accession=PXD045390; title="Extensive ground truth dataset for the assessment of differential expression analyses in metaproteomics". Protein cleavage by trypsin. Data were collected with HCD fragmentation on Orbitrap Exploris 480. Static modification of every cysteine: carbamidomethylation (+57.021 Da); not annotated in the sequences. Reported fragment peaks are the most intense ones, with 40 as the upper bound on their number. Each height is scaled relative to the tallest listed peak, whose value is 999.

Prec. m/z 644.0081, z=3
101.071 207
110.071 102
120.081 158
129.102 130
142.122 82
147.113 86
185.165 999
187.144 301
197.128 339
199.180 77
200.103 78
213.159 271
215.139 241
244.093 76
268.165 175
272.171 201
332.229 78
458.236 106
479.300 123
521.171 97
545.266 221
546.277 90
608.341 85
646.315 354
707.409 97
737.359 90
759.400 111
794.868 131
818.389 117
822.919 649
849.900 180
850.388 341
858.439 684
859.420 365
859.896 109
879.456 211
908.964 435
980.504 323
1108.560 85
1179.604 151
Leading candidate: ITAPARPESFTLTSGEPR
Posterior probability: 0.99
Formula: C84H136N24O28; Calculated mass: 1928.9956 Da; Mass error: +3.6 ppm; Intensity explained: 45%; Cleavages seen: 8 of 17; Observed mass: 1929.002 Da; Stretches of unproven order: P4-T11, G15-E16, P17-R18
Annotation: 120.081 -> F immonium; 187.144 -> a_2; 197.128 -> b_2-H2O; 215.139 -> b_2; 268.165 -> b_3-H2O; 272.171 -> y_2; 458.236 -> y_4; 545.266 -> y_5; 646.315 -> y_6; 759.400 -> y_7; 822.919 -> y_15++; 858.439 -> y_16++; 908.964 -> y_17++
Looks chimeric with: VIQDFM(ox)AQTGDVEFGKK [z=3] - 147.113 -> y_1; 213.159 -> b_2; 332.229 -> y_3; 479.300 -> y_4; 608.341 -> y_5; 707.409 -> y_6; 879.456 -> y_8; 980.504 -> y_9; 1108.560 -> y_10; 1179.604 -> y_11